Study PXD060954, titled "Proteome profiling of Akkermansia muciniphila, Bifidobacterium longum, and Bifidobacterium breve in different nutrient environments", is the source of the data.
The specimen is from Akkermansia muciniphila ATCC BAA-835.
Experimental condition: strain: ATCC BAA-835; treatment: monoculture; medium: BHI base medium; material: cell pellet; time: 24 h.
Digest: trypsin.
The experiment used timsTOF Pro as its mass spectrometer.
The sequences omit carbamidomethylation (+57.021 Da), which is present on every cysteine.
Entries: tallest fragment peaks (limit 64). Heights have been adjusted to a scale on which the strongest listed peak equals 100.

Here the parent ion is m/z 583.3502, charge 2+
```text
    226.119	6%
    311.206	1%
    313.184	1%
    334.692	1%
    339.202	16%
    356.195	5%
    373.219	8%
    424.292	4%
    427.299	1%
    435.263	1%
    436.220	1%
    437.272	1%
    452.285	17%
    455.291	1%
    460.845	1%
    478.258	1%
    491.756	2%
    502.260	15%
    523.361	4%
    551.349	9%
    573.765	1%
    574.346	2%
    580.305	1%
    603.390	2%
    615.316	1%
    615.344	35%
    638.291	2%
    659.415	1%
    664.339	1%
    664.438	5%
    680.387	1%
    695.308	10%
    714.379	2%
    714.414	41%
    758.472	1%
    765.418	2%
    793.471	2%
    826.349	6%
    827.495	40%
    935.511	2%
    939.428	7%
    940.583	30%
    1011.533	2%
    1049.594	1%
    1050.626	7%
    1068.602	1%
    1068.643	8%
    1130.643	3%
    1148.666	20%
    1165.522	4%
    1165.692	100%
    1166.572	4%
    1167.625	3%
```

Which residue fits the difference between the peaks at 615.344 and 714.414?
Gap of 99.070 observed, consistent with residue mass 99.068 for valine (V).

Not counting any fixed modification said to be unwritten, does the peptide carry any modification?
No, there is none to report.

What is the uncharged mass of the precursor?
1164.686 Da, obtained as 2 × (m/z − 1.00728).

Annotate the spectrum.
y3 at 373.219; y4 at 502.260; y5 at 615.344; y6 at 714.414; y7 at 827.495; y8 at 940.583; y9 at 1068.643; b2 at 226.119; b3 at 339.202; b4 at 452.285; b5 at 551.349; b6 at 664.438; b7 at 793.471; y3-NH3 at 356.195; y9-H2O at 1050.626; b4-NH3 at 435.263; a3 at 311.206; a4 at 424.292; a5 at 523.361; parent-H2O++ at 574.346; parent at 1165.692

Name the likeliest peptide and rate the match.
{"PQILVLEPTR": "99%"}

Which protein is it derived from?
DEAD/DEAH box helicase domain protein (Amuc_2025, B2UP64), residues 69 to 78.